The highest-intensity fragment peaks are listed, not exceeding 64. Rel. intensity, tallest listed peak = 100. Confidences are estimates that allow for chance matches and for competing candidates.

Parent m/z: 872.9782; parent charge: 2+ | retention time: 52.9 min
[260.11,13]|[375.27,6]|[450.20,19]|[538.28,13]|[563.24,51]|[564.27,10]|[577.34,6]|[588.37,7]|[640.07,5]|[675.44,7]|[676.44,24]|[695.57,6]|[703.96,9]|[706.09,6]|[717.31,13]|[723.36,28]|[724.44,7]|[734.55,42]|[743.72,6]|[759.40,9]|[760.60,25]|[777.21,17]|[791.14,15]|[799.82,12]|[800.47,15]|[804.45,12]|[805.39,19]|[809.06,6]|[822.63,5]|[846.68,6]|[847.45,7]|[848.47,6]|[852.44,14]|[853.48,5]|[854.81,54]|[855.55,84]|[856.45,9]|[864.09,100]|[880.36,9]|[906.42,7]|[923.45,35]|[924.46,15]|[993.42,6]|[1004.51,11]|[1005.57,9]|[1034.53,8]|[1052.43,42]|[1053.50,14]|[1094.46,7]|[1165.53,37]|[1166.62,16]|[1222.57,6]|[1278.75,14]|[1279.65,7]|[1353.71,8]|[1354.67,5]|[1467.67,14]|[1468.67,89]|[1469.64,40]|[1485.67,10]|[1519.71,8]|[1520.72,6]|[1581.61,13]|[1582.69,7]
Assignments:
| m/z | ion |
|---|---|
| 260.11 | y_2 |
| 375.27 | y_3 |
| 538.28 | y_4 |
| 723.36 | y_6 |
| 852.44 | y_7 |
| 923.45 | y_8 |
| 1052.43 | y_9 |
| 1165.53 | y_10 |
| 1278.75 | y_11 |
| 640.07 | y_11 2+ |
| 703.96 | y_12 2+ |
| 1519.71 | y_13 |
| 760.60 | y_13 2+ |
| 809.06 | y_14 2+ |
| 822.63 | b_7 |
| 1485.67 | b_13 |
| 906.42 | y_8-NH3 |
| 1034.53 | y_9-H2O |
| 450.20 | b_4-NH3 |
| 563.24 | b_5-NH3 |
| 675.44 | b_6-H2O |
| 676.44 | b_6-NH3 |
| 804.45 | b_7-H2O |
| 805.39 | b_7-NH3 |
| 1004.51 | b_9-H2O |
| 1353.71 | b_12-NH3 |
| 1467.67 | b_13-H2O |
| 1468.67 | b_13-NH3 |
| 799.82 | b_14 2+ or y_14-H2O 2+ |
| 864.09 | precursor-H2O 2+ |
| 564.27 | b_5-NH3 isotope |
| 724.44 | y_6 isotope |
| 853.48 | y_7 isotope |
| 924.46 | y_8 isotope |
| 1053.50 | y_9 isotope |
| 1166.62 | y_10 isotope |
| 1279.65 | y_11 isotope |
| 1354.67 | b_12-NH3 isotope |
| 1469.64 | b_13-NH3 isotope |
| 1520.72 | y_13 isotope |
Likeliest peptide: QPLQLLEAEGKYDIK
Assignment confidence: 0.99
Alternatives: nothing close
Formula: C79H129N19O25; Calculated monoisotopic mass: 1743.9407 Da; Precursor error: +0.7 ppm; Matched intensity: 68%; Bond coverage: 12 of 14; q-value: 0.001; Precursor neutral mass: 1743.942 Da; Stretches of unproven order: G10-K11, I14-K15

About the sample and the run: Enzyme used for proteolysis: trypsin. Instrument used: LTQ Orbitrap Velos. Fragmentation used: CID. Fragment tolerance: 0.5 m/z.